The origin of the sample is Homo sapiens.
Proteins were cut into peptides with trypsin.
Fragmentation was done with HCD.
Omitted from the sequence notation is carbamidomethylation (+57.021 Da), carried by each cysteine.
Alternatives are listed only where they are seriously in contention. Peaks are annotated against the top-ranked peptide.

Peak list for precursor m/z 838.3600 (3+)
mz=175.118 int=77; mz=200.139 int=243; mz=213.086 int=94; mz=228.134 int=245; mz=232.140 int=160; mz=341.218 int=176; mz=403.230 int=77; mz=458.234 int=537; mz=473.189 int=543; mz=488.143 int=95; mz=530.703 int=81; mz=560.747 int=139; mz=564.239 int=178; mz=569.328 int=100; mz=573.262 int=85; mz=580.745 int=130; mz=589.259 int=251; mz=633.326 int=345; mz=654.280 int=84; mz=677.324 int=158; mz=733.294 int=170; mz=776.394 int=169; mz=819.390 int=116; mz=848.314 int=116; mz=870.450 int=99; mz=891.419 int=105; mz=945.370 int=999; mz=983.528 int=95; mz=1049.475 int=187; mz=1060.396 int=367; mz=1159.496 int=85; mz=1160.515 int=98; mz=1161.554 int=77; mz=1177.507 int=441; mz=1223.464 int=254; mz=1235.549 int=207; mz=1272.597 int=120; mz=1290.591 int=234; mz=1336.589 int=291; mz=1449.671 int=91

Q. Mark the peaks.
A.
* 945.37 = y8
* 473.19 = y8++
* 458.23 = y4
* 1177.51 = b11
* 1060.40 = y9
* 1223.46 = y10
* 589.26 = b11++
* 1290.59 = b12
* 564.24 = b5
* 733.29 = y6
* 776.39 = b7
* 232.14 = y2
* 677.32 = b6
* 560.75 = b10++
* 580.75 = b11-NH3++
* 848.31 = y7
* 891.42 = b8
* 488.14 = int DPDC
* 213.09 = int DP
* 1159.50 = b11-H2O
* 573.26 = y5
* 530.70 = y9++
* 175.12 = y1

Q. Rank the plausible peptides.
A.
1) (+42.01)-PSEHALVDNDGLYDPDCDPEGR (almost certain)

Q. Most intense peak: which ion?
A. m/z 945.370 is y8: the last 8 residues (PDCDPEGR), charge 1+.

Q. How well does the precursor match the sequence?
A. The calculated value is m/z 838.3556, and the resulting error is +5.3 ppm.